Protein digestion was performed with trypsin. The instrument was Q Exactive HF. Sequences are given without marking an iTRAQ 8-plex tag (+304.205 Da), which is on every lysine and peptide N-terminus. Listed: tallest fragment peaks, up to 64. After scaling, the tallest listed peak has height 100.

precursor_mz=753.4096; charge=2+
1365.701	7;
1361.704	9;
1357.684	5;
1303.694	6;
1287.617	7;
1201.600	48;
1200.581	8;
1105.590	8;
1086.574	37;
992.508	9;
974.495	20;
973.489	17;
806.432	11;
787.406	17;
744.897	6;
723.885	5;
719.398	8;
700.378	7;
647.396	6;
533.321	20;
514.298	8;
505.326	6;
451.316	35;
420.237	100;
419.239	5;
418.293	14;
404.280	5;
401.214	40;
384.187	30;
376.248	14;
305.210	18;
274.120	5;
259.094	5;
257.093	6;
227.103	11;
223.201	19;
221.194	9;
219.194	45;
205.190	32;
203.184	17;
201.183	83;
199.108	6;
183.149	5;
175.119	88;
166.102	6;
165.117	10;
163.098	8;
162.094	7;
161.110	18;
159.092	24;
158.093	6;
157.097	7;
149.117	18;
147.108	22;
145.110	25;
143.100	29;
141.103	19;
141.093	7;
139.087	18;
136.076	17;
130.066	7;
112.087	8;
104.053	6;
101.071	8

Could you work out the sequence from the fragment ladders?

Since the precursor at m/z 753.4096 has charge 2+, its neutral mass is 1504.805 Da.

The y-ion series, read from the C-terminus, with a start of 19.018 (water plus a proton):
y1 175.119: +156.101 = R
y3 401.214: +226.095 = possibly E + P (order not shown)
y4 514.298: +113.084 = L/I
y5 700.378: +186.080 = W
y6 787.406: +87.028 = S
y7 973.489: +186.083 = W
y8 1086.574: +113.085 = L/I
The whole peptide (MH+) lies 419.24 above the last y ion, matching D with the terminal +304.21

b-ion series, N-terminus onward, starting at 1.007 (a proton):
b1 420.237: +419.230 = D with the terminal +304.21
b2 533.321: +113.084 = L/I
b3 719.398: +186.077 = W
b4 806.432: +87.034 = S
b5 992.508: +186.076 = W
b6 1105.590: +113.082 = L/I
The whole peptide (MH+ - H2O) lies 382.21 above the last b ion, matching an unassigned stretch

Partial sequence: DLWSWL{226.095}R. I and L are not distinguished.

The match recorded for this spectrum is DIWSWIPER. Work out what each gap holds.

226.095 = PE (calculated 226.095)
Whole peptide: calculated 1504.798 Da, measured 1504.805.

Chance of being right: 0.90
Interpreted peaks: y1 (175.119) | y3 (401.214) | y4 (514.298) | y5 (700.378) | y6 (787.406) | y7 (973.489) | y8 (1086.574) | b1 (420.237) | b2 (533.321) | b3 (719.398) | b4 (806.432) | b5 (992.508) | b6 (1105.590) | y1-NH3 (158.093) | y3-NH3 (384.187) | b5-H2O (974.495) | a2 (505.326) | p-NH3 2+ (744.897) | int PE-CO (199.108) | int PE (227.103) | int WS (274.120) | imm R-NH3 (112.087) | imm W (159.092) | tag ion (305.210)